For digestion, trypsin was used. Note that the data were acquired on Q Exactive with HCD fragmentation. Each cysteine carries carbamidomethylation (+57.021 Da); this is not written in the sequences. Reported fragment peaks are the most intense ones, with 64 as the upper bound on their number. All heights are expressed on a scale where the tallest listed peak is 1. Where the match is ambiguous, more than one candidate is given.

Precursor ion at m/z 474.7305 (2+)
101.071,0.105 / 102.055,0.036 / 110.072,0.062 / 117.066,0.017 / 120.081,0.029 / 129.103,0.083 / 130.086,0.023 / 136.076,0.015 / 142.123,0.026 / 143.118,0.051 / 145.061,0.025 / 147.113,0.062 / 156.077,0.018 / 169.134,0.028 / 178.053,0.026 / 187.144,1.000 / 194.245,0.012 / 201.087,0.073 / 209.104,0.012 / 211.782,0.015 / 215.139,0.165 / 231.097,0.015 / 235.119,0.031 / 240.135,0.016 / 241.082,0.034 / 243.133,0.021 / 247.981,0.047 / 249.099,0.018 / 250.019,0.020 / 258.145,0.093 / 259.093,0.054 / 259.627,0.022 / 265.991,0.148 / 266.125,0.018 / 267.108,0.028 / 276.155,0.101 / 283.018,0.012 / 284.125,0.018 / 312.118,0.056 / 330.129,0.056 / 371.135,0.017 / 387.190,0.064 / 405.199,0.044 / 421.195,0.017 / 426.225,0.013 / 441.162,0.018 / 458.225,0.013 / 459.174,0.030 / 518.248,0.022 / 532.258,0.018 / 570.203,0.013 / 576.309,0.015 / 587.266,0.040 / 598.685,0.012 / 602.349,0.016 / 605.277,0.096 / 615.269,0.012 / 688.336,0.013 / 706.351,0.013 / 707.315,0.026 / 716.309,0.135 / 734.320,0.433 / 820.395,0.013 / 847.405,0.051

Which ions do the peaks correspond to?
147.113 -> y1 | 276.155 -> y2 | 405.199 -> y3 | 605.277 -> y5 | 734.320 -> y6 | 847.405 -> y7 | 215.139 -> b2 | 129.103 -> y1-18 | 130.086 -> y1-17 | 258.145 -> y2-18 | 387.190 -> y3-18 | 458.225 -> y4-18 | 587.266 -> y5-18 | 716.309 -> y6-18 | 187.144 -> a2 | 201.087 -> int(EA) | 231.097 -> int(EE-28) | 241.082 -> int(EE-18) | 243.133 -> int(LE) | 259.093 -> int(EE) | 312.118 -> int(EEA-18) | 330.129 -> int(EEA) | 459.174 -> int(EEAE) | 102.055 -> imm E

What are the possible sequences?
TLEEAEEK (0.99)

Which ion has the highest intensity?
Peak m/z 187.144 -> a2: the first 2 residues (TL), charge 1+, minus CO.